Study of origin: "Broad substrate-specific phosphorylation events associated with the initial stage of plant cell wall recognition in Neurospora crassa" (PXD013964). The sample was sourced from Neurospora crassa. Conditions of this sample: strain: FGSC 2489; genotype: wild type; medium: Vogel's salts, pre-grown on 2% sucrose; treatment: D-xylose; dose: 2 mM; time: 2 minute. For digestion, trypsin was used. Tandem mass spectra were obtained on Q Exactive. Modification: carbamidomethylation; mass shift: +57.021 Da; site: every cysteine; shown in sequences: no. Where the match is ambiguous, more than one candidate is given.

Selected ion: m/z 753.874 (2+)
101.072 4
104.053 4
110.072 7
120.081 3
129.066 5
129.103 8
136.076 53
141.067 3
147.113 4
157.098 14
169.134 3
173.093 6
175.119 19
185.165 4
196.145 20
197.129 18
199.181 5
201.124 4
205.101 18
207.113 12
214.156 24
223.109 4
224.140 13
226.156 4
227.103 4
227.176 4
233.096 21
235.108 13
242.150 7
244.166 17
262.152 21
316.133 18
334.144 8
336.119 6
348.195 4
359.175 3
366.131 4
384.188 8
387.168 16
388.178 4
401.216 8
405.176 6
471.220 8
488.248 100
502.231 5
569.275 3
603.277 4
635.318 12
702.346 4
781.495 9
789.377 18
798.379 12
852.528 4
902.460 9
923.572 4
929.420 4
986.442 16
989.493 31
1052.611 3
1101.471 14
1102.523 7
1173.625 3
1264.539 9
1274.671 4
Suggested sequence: TMTAISLSVDPESR
Assignment confidence: very strong
Chemical formula: C62H107N17O24S | Calculated monoisotopic mass: 1505.7396 Da | Explained intensity: 45% | Source protein: Ornithine aminotransferase (ota, U9W8E1) | Species: Neurospora crassa | Observed mass: 1505.733 Da | Order not fixed by the main ion series: T1-M2, A4-I5, P11-E12
Assigned peaks: 488.248 y4 | 989.493 y9 | 233.096 b2 | 262.152 y2 | 175.119 y1 | 789.377 y7 | 205.101 a2 | 316.133 b3-H2O | 387.168 b4-H2O | 902.460 y8 | 334.144 b3 | 471.220 y4-NH3 | 173.093 TA internal | 603.277 y5 | 104.053 imm(M) | 201.124 IS internal | 702.346 y6 | 1274.671 y12 | 227.103 PE internal | 1173.625 y11